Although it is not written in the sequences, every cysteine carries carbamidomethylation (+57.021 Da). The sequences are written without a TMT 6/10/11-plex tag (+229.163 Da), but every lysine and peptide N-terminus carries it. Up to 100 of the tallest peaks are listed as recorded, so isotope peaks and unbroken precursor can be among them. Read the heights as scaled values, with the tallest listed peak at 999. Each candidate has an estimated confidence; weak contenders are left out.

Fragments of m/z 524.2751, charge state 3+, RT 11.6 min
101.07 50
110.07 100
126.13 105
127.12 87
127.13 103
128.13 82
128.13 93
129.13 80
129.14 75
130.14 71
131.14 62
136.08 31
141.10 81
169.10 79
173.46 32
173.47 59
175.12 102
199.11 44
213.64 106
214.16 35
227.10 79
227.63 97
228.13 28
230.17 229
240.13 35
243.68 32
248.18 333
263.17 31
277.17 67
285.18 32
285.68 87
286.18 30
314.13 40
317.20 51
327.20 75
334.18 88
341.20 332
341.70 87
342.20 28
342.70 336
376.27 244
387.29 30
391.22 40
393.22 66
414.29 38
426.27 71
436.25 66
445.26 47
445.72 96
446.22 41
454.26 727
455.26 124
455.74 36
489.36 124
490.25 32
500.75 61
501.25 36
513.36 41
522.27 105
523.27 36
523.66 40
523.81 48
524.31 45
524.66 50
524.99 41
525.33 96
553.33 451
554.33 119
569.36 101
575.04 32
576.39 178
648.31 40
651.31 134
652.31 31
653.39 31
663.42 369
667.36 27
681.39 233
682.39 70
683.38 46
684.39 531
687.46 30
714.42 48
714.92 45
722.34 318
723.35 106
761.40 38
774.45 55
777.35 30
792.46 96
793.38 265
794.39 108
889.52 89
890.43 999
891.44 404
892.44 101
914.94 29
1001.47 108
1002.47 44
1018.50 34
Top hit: SHVQPAAEEAFR (prob. 0.99)
Chemical formula: C66[13C]4H108N19[15N]O21 | Matched intensity: 63% | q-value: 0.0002 | Observed mass: 1569.803 Da
Peak annotations: 175.12 is y1, 393.22 is y3, 522.27 is y4, 651.31 is y5, 722.34 is y6, 793.38 is y7, 890.43 is y8, 445.72 is y8++, 1018.50 is y9, 317.20 is b1, 454.26 is b2, 227.63 is b2++, 553.33 is b3, 277.17 is b3++, 681.39 is b4, 341.20 is b4++, 1001.47 is y9-NH3, 500.75 is y9-H2O++, 436.25 is b2-H2O, 426.27 is a2, 653.39 is a4, 141.10 is PA-CO internal, 169.10 is PA internal, 228.13 is VQ internal, 240.13 is PAA internal, 101.07 is Imm-Q, 110.07 is Imm-H, 230.17 is cleaved tag, 126.13 is reporter, 127.12 is reporter, 127.13 is reporter, 128.13 is reporter, 128.13 is reporter, 129.13 is reporter, 129.14 is reporter, 130.14 is reporter, 131.14 is reporter, 341.70 is b4++ M+1, 446.22 is y8++ M+1, 455.26 is b2 M+1, 501.25 is y9-H2O++ M+1, 523.27 is y4 M+1, 554.33 is b3 M+1, 652.31 is y5 M+1, 682.39 is b4 M+1, 723.35 is y6 M+1, 794.39 is y7 M+1, 891.44 is y8 M+1, 892.44 is y8 M+2, 1002.47 is y9-NH3 M+1

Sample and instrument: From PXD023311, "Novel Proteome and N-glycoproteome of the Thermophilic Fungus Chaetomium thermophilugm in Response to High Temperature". Organism of origin: Thermochaetoides thermophila. Sample details: strain: CGMCC 3.17990; material: mycelium; medium: CCM medium; time: 3 days growth; temperature: 30, 50 and 55 °C mixed in one TMT set; fraction: 9. Protease used: trypsin. The measurements used Q Exactive Plus as the mass spectrometer and HCD for fragmentation.